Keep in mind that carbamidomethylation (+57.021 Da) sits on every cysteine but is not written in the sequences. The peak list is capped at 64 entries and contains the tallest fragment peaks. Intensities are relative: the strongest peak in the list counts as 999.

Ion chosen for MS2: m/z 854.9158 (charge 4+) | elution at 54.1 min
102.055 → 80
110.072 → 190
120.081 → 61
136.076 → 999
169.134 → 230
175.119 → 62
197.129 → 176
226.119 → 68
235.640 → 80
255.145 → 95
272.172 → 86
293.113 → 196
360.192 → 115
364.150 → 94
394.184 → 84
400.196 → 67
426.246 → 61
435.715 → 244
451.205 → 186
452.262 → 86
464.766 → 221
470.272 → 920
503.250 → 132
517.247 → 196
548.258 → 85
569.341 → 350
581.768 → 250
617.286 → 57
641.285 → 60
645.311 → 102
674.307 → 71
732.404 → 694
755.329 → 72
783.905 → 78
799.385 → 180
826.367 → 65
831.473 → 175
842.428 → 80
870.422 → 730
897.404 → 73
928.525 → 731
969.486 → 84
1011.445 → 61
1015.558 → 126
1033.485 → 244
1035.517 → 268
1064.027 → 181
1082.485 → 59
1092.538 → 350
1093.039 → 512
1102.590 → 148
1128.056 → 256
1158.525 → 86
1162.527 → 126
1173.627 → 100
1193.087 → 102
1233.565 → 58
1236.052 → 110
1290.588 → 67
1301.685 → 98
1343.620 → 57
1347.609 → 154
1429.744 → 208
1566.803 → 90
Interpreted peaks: 175.119 [y1], 272.172 [y2], 470.272 [y4], 235.640 [y4++], 569.341 [y5], 732.404 [y6], 831.473 [y7], 928.525 [y8], 464.766 [y8++], 1015.558 [y9], 1102.590 [y10], 1173.627 [y11], 1301.685 [y13], 1429.744 [y15], 1566.803 [y16], 783.905 [y16++], 1035.517 [y21++], 1064.027 [y22++], 1092.538 [y23++], 1128.056 [y24++], 394.184 [b4], 451.205 [b5], 548.258 [b6], 645.311 [b7], 799.385 [b9], 400.196 [b9++], 870.422 [b10], 435.715 [b10++], 1033.485 [b11], 517.247 [b11++], 1162.527 [b12], 581.768 [b12++], 1233.565 [b13], 617.286 [b13++], 1290.588 [b14], 1347.609 [b15], 674.307 [b15++], 255.145 [y2-NH3], 452.262 [y4-H2O], 1236.052 [b28-H2O++], 842.428 [a10], 169.134 [internal PV-CO], 197.129 [internal PV], 226.119 [internal PGA], 293.113 [internal YE], 360.192 [internal PVY], 364.150 [internal AYE], 641.285 [internal PGAFMH], 102.055 [Imm-E], 110.072 [Imm-H], 120.081 [Imm-F], 136.076 [Imm-Y], 1093.039 [y23++ isotope]
Peptide: AANHGPPPGAYEAGGPGAFMHGAGAASSPVYVPTPR
Confidence: 99%
PTMs: none; Elemental formula: C152H222N44O45S; Share of listed intensity explained: 93%; Bond coverage: 24 of 35; Protein: Transcription factor GATA-4 (GATA4, P43694); Position in protein: 8-43; Species: Homo sapiens; Measured neutral mass: 3415.634 Da; Stretches of unproven order: A1-H4, P8-G9, P16-M20, G22-A23, G24-A25, P33-T34

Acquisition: organism=Homo sapiens. Conditions of this sample: strain: HEK293; material: cells; fraction: 04. The fragmentation method was HCD.